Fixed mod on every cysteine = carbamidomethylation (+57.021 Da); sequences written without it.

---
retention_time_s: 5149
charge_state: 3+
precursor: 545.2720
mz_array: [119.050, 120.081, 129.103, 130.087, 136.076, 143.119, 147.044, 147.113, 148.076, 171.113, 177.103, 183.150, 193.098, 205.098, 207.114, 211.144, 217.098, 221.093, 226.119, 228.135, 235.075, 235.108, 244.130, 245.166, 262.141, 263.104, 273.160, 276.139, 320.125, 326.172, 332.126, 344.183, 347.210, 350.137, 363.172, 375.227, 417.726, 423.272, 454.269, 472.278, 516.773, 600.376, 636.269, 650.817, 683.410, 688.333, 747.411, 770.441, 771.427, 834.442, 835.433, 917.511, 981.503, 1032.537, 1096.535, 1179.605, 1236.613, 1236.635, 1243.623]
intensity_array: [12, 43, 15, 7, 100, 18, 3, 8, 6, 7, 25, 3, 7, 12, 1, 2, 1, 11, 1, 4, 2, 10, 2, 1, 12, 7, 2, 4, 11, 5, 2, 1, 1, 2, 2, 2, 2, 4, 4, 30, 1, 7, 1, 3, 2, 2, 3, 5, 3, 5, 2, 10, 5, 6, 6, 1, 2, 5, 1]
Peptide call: YGIGFDFSM[Oxidation]KPLDK
Certainty: 99%
PTMs: oxidation on M9
Elemental formula: C76H112N16O22S
Precursor mass error: +5.1 ppm
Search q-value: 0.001
Specificity: one end was not made by the enzyme
Order taken from the database: Y1-G2
Marked peaks:
120.081 F immonium
129.103 y1-H2O
130.087 y1-NH3
136.076 Y immonium
143.119 internal GI-CO
147.113 y1
171.113 internal GI
177.103 internal GF-CO
183.150 internal PL-CO
193.098 a2
205.098 internal GF
207.114 internal FS-CO
211.144 internal PL
217.098 internal FS-H2O
221.093 b2
228.135 internal GIG
235.075 internal SM[Oxidation]
235.108 internal FS
244.130 y2-H2O
262.141 y2
263.104 internal FD
276.139 internal M[Oxidation]K
320.125 internal GFD
326.172 internal PLD
332.126 internal DFS-H2O
350.137 internal DFS
363.172 internal SM[Oxidation]K
375.227 y3
417.726 y7 2+
454.269 y4-H2O
472.278 y4
600.376 y5
650.817 y11 2+
683.410 y6-CH4SO
747.411 y6
770.441 y7-CH4SO
834.442 y7
917.511 y8-CH4SO
981.503 y8
1032.537 y9-CH4SO
1096.535 y9
1179.605 y10-CH4SO
1236.635 y11-CH4SO
1243.623 y10

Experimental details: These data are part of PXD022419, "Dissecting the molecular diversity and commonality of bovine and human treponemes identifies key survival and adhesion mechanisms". Sample details: organism: Treponema sp. T19; material: cell pellet. Enzyme: trypsin. The instrument was Q Exactive.